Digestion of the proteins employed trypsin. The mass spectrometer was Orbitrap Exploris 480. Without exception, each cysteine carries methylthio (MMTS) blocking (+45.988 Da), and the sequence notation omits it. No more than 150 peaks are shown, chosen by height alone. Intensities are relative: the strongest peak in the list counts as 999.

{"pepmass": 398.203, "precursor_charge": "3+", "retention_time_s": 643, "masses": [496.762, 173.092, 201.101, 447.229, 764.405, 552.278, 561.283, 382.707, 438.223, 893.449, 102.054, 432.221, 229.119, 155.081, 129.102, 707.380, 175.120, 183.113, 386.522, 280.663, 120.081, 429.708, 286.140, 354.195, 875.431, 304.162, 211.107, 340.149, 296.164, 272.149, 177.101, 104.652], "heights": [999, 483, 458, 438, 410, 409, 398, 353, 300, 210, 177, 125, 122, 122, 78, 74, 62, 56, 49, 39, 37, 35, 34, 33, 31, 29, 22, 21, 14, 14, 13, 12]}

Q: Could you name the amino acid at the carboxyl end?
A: Arginine [R].

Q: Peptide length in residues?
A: 10 amino acid residues.

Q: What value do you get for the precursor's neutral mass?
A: Taking the proton mass 1.00728 off the m/z and then multiplying by 3 gives 1191.587 Da.

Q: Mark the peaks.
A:
175.120,y1 +R
304.162,y2 +E
432.221,y3 +Q
280.663,y4^2+ +K
707.380,y5 +F
354.195,y5^2+
764.405,y6 +G
382.707,y6^2+
893.449,y7 +E
447.229,y7^2+
496.762,y8^2+ +V
561.283,y9^2+ +E
272.149,y4-NH3^2+
875.431,y7-H2O
438.223,y7-H2O^2+
552.278,y9-H2O^2+
173.092,a2
211.107,internal EV-H2O
229.119,internal EV
286.140,internal VEG
102.054,Imm-E
120.081,Imm-F

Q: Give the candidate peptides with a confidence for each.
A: AEVEGFKQER - very high

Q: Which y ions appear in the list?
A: y1, y2, y3, y4, y5, y6, y7, y8 and y9.

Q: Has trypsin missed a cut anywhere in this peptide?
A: Yes, 1; the enzyme did not cut after K7.